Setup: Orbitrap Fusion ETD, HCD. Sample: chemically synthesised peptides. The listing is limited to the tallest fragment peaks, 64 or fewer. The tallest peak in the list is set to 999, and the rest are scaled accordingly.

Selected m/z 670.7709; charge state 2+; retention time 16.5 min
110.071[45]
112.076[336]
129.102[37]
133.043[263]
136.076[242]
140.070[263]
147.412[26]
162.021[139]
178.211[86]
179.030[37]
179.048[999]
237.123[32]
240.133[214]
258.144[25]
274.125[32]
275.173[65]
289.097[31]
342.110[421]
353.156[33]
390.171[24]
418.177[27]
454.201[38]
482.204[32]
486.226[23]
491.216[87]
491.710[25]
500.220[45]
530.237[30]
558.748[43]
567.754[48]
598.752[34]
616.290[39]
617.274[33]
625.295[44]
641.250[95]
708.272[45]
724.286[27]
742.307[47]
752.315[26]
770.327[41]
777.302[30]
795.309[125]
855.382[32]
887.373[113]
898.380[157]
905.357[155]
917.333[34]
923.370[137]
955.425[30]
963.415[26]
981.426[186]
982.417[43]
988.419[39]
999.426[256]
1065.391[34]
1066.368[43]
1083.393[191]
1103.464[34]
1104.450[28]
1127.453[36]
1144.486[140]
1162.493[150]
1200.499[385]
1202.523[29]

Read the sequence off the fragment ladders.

Precursor m/z 670.7709 at 2+ works out to 1339.527 Da neutral mass.

y series, C-terminal residue first, counted from water plus a proton (19.018):
y1 179.048: +160.030 = C(+57.02)
y2 342.110: +163.062 = Y
y ion 708.272: +366.162 = residues left unassigned
y ion 795.309: +87.037 = S
y ion 923.370: +128.061 = Q
y ion 1083.393: +160.023 = C(+57.02)
Step from the final y ion to the whole peptide (MH+): 257.14 = a gap, perhaps E + K, or R + T

b ladder as read from the N-terminus, with a proton (1.007) as the base:
b ion 258.144: +257.137 = a gap, perhaps E + K, or R + T
b ion 418.177: +160.033 = C(+57.02)
b ion 770.327: +352.150 = residues left unassigned
b ion 898.380: +128.053 = Q
b ion 999.426: +101.046 = T
b ion 1162.493: +163.067 = Y
From the end of the b ladder to the whole peptide (MH+, less water): 160.03 = C(+57.02)

From b 770.327, y 708.272 and the neutral mass: 137.06 = H

So far the sequence reads (257.137 Da)C(+57.02)QSHQTYC(+57.02), with masses in place of the unread parts.

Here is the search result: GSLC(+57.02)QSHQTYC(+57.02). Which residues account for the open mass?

257.137 Da is GSL, whose residues add up to 257.138.
Total: 1339.529 Da calculated, 1339.527 Da from the precursor.

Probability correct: 99%
Interpreted peaks:
mz,ion
179.048,y1
342.110,y2
133.043,imm. C(cam)
999.426,b9
136.076,imm. Y
240.133,b3-18
1083.393,y8
981.426,b9-18
898.380,b8
905.357,y7-18
1162.493,b10
1144.486,b10-18
923.370,y7
795.309,y6
491.216,b9-18^2
500.220,b9^2
708.272,y5
110.071,imm. H
982.417,b9-17
1066.368,y8-17
770.327,b7
454.201,internal SHQT
598.752,y9^2
1065.391,y8-18
353.156,internal QSH
274.125,internal LC(+57.02)
289.097,internal C(+57.02)Q
530.237,internal HQTY
777.302,y6-18
418.177,b4
752.315,b7-18
258.144,b3
491.710,b9-17^2